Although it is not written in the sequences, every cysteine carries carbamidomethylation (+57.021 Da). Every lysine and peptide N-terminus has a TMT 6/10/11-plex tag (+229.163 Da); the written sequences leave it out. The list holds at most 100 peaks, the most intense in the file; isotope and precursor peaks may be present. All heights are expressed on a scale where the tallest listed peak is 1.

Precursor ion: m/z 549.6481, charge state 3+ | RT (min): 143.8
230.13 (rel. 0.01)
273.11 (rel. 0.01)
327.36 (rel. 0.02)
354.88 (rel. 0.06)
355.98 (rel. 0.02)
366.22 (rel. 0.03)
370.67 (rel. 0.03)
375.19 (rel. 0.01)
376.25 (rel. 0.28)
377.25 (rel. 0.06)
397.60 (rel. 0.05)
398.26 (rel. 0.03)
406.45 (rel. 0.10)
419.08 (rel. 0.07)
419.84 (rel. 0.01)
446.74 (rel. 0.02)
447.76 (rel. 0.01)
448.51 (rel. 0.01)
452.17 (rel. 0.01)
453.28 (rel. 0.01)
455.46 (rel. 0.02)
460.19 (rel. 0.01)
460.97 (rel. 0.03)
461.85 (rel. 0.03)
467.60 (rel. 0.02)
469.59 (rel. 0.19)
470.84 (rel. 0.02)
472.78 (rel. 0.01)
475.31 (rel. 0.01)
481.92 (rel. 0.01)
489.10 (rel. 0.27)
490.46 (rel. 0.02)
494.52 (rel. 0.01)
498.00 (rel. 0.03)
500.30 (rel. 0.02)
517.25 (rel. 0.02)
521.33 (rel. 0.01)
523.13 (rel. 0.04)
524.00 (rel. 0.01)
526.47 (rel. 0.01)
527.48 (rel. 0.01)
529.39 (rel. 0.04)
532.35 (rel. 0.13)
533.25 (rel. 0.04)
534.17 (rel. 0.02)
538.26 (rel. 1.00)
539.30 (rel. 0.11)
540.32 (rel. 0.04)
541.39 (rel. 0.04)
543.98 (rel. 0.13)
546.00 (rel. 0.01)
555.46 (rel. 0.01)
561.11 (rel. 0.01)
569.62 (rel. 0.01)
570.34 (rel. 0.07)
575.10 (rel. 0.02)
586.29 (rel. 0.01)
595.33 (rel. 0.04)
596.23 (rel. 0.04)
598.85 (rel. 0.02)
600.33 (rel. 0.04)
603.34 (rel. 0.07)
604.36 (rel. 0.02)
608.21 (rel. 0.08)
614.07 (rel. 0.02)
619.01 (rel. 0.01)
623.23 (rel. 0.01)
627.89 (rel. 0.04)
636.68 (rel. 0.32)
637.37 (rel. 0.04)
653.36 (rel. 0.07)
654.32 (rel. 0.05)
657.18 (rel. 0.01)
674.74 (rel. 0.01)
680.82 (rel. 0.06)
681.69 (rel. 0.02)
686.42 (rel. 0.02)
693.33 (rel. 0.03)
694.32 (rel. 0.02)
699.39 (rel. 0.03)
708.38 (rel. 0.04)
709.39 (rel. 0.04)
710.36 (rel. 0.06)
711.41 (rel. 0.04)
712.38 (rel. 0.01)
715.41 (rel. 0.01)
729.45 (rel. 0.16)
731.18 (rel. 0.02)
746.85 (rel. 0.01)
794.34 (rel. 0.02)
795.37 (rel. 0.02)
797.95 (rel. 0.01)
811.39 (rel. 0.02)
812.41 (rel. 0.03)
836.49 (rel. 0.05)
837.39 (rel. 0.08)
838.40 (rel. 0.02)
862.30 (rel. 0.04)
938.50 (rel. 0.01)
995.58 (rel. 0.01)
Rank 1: FAFLQTGNYK
Confidence in the match: 99%
Calculated mass: 1645.9234 Da
Precursor error: -0.5 ppm
Intensity explained: 30%
Backbone bonds with an ion: 8 of 9
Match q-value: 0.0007
Protein's organism: Homo sapiens
Peptide ends: one end was not made by the enzyme
Order taken from the database: F1-A2
Annotated peaks: 636.68 is b9++; 376.25 is y1; 469.59 is b6++; 543.98 is precursor-H2O+++; 539.30 is y2; 406.45 is y5++; 653.36 is y3; 710.36 is y4; 836.49 is b5; 595.33 is b3; 600.33 is y8++; 540.32 is y2 iso1; 708.38 is b4; 693.33 is y4-NH3; 811.39 is y5

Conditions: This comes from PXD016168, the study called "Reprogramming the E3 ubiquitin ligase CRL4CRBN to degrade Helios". The sample is from Homo sapiens. Experimental condition: run type: fraction series; strain: Jurkat; material: cells; health: T-cell acute lymphoblastic leukemia cell line; time: 4 hours; tmt channels: vehicle (DMSO) x3, ALV1 1 µM, ALV2 1 µM; fraction: 6. The digest was prepared with trypsin. Data were collected with CID fragmentation on Orbitrap Fusion Lumos. The fragment scans are low resolution (about ±0.5 m/z).